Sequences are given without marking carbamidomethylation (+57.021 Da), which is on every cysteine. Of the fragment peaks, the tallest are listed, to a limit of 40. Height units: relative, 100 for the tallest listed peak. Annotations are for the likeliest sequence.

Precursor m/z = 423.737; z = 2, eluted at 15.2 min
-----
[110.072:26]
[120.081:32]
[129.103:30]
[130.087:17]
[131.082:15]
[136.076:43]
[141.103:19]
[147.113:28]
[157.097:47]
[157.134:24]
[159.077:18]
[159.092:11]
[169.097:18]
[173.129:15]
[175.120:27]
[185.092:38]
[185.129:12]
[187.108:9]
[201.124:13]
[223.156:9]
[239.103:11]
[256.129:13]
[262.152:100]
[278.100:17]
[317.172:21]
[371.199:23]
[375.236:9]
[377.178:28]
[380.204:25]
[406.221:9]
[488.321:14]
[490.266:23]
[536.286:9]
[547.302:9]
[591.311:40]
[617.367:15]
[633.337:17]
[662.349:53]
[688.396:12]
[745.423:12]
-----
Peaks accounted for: 262.15 is y2, 175.12 is y1, 159.08 is b2, 617.37 is y5, 131.08 is a2, 488.32 is y4, 745.42 is y7, 688.40 is y6, 375.24 is y3
Best match: TGAELLSR (confidence 99%)
PTMs: none; Chemical formula: C35H63N11O13; Monoisotopic mass: 845.4607 Da; Protein match: RILP-like protein 1 (rilpl1, A0PJT0); Protein positions: 40-47; Species: Danio rerio

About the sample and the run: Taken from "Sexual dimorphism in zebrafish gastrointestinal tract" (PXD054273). Sample organism: Danio rerio. Conditions of this sample: material: gastrointestinal tract. Proteolysis: trypsin. Instrument: Q Exactive HF; fragmentation: HCD.